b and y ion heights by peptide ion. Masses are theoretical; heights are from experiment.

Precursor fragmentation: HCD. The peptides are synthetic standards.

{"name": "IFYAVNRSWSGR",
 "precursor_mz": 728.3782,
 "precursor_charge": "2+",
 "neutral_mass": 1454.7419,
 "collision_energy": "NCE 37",
 "peak_mz": [175.119,232.140,261.160,319.172,374.696,424.223,431.718,481.252,495.260,505.252,516.770,592.284,594.329,598.302,671.836,862.428,864.473,951.505,961.496,1032.533,1137.584,1195.597,1224.616,1281.637],
 "h": [559,110,999,130,50,400,20,130,180,140,140,420,20,220,350,50,100,70,30,70,70,70,30,130],
 "assignment": ["y1","y2","b2","y3","y6 2+","b3","y7 2+","y8 2+","b4","y4","y9 2+","y5","b5","y10 2+","y11 2+","y7","b7","b8","y8","y9","b9","y10","b10","b11"]}

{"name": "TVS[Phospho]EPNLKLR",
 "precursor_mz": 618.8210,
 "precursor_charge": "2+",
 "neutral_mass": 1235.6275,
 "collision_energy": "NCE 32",
 "peak_mz": [175.119,201.123,288.203,368.122,370.742,416.298,435.264,518.763,529.382,643.425,740.478,869.520,1036.519],
 "h": [110,689,60,30,190,80,30,30,40,70,999,150,70],
 "assignment": ["y1","b2","y2","b3","y6 2+","y3","y7 2+","y8 2+","y4","y5","y6","y7","y8"]}

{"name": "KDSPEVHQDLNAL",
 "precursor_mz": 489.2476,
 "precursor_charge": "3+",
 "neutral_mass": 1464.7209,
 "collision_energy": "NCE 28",
 "peak_mz": [132.102,203.139,244.129,317.182,331.161,405.709,461.225,518.738,557.257,575.280,632.302,656.325,667.820,793.384,1036.469],
 "h": [490,190,50,10,30,10,40,789,40,460,999,50,749,50,10],
 "assignment": ["y1","y2","b2","y3","b3","y7 2+","b8 2+","b9 2+","b5","b10 2+","b11 2+","b6","b12 2+","b7","b9"]}

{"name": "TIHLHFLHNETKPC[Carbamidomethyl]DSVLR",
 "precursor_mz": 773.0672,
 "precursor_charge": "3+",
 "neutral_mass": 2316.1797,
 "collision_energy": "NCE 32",
 "peak_mz": [175.119,215.139,352.198,423.711,465.282,474.303,487.758,500.280,538.282,557.301,589.330,602.341,621.823,659.825,672.346,728.354,736.394,784.896,846.414,858.430,862.493,926.960,974.509,983.502,999.552,1015.499,1052.031,1075.556,1113.595,1204.599,1242.638,1318.642,1455.701,1471.781,1568.785],
 "h": [100,40,500,120,110,250,70,50,30,60,50,60,70,50,40,130,50,90,999,140,80,360,120,160,30,20,70,130,20,70,30,100,60,20,40],
 "assignment": ["y1","b2","b3","y7 2+","b4","y4","y8 2+","b8 2+","y9 2+","b9 2+","y5","b5","b10 2+","y11 2+","b11 2+","y12 2+","b12 2+","y13 2+","y7","y14 2+","b7","y15 2+","y8","y16 2+","b8","b17 2+","y17 2+","y9","b9","y10","b10","y11","y12","b12","y13"]}

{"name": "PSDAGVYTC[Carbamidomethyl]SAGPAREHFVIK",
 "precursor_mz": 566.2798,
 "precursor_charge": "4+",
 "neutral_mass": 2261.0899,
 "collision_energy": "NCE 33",
 "peak_mz": [147.113,185.092,260.197,300.119,359.265,371.156,428.178,491.254,506.334,527.246,548.817,577.327,612.846,656.362,690.309,736.377,786.901,791.357,868.433,1096.626,1153.648,1311.717],
 "h": [290,70,370,460,120,130,569,80,100,999,110,460,529,949,260,959,699,60,140,30,30,20],
 "assignment": ["y1","b2","y2","b3","y3","b4","b5","y13 3+","y4","b6","y9 2+","y10 2+","y11 2+","y12 2+","b7","y13 2+","y14 2+","b8","y15 2+","y9","y10","y12"]}